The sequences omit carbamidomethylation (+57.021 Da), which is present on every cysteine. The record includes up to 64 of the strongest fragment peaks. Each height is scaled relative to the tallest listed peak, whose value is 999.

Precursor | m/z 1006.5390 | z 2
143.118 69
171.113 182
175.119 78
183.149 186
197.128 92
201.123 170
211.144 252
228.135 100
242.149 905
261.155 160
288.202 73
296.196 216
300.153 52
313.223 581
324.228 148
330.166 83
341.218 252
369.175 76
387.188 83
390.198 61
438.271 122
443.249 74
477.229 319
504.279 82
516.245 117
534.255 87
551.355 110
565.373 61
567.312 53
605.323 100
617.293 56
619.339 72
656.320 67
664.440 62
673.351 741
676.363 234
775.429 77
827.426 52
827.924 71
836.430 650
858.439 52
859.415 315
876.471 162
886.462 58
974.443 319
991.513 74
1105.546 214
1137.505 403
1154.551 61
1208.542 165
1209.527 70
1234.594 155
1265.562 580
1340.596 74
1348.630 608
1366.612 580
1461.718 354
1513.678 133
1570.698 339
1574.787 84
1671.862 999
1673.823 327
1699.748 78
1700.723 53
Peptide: IGAVPIINENDTVATSEIR (99%)
Mods: none; Formula: C86H146N24O31; Precursor error: +2.4 ppm; Intensity explained: 55%; Bond coverage: 16 of 18; Residues whose order the peaks leave open: I1-G2, S16-E17
Identified fragments: 175.119 [y(1)] | 288.202 [y(2)] | 504.279 [y(4)] | 605.323 [y(5)] | 676.363 [y(6)] | 775.429 [y(7)] | 876.471 [y(8)] | 991.513 [y(9)] | 1105.546 [y(10)] | 1234.594 [y(11)] | 1348.630 [y(12)] | 1461.718 [y(13)] | 1574.787 [y(14)] | 1671.862 [y(15)] | 836.430 [y(15)²⁺] | 171.113 [b(2)] | 242.149 [b(3)] | 341.218 [b(4)] | 438.271 [b(5)] | 551.355 [b(6)] | 664.440 [b(7)] | 827.426 [y(15)-H2O²⁺] | 827.924 [y(15)-NH3²⁺] | 143.118 [a(2)] | 313.223 [a(4)] | 183.149 [int PI-CO] | 197.128 [int VP] | 211.144 [int PI] | 228.135 [int IN] | 324.228 [int PII] | 330.166 [int SEI] | 387.188 [int DTVA] | 567.312 [int PIINE]
Likely also present: ISLEGFTGAYDGEPVSENK [z=2] - 201.123 [b(2)] | 261.155 [y(2)] | 390.198 [y(3)] | 443.249 [b(4)] | 477.229 [y(4)] | 673.351 [y(6)] | 859.415 [y(8)] | 974.443 [y(9)] | 1137.505 [y(10)] | 1208.542 [y(11)] | 1265.562 [y(12)] | 1340.596 [b(13)] | 1366.612 [y(13)] | 1513.678 [y(14)] | 1570.698 [y(15)] | 1699.748 [y(16)]

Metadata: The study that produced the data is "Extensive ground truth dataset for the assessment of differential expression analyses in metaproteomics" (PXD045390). Peptides were generated by digestion with trypsin. Instrument: Orbitrap Exploris 480 (fragmentation by HCD).